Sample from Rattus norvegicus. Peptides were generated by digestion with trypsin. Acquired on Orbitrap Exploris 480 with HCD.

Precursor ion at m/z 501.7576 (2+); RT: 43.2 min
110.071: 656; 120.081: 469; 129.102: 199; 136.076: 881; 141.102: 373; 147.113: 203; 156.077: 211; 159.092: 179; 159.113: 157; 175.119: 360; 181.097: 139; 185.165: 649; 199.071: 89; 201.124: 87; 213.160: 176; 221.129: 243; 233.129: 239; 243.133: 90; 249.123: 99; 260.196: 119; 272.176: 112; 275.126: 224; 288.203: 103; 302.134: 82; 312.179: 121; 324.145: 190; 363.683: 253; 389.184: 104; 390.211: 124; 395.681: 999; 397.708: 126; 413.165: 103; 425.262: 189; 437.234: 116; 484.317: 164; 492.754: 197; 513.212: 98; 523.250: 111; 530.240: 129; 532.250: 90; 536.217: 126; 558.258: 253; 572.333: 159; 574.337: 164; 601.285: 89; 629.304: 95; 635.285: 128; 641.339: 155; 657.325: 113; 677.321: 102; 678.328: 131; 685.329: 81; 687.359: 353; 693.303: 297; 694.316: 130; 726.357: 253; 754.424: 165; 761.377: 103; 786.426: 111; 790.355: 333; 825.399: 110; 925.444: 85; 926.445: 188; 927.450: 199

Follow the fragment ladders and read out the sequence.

The precursor at m/z 501.7576 with charge 2+ has a neutral mass of 1001.501 Da.

Series: y; read from: C-terminus; start: water plus a proton (19.018):
y1 175.119: +156.101 = R
y2 312.179: +137.060 = H
y3 425.262: +113.083 = L/I
y4 572.333: +147.071 = F
y5 687.359: +115.026 = D
y6 786.426: +99.067 = V
From the last y ion up to MH+: 216.08 = perhaps D + T, or E + S (order unknown)

These singly charged ions give only part of the sequence: [gap 216.08]VDFLHR. L is written for L/I.

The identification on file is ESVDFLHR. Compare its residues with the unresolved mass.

216.08 = ES (calculated 216.075)
The whole peptide comes to 1001.493 Da, against 1001.501 measured.

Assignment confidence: 99%
Assigned peaks: 110.07 -> imm(H); 120.08 -> imm(F); 175.12 -> y1+; 199.07 -> b2-H2O+; 302.13 -> internal SVD; 312.18 -> y2+; 413.17 -> b4-H2O+; 425.26 -> y3+; 437.23 -> y7++; 492.75 -> precursor-H2O++; 572.33 -> y4+; 687.36 -> y5+; 786.43 -> y6+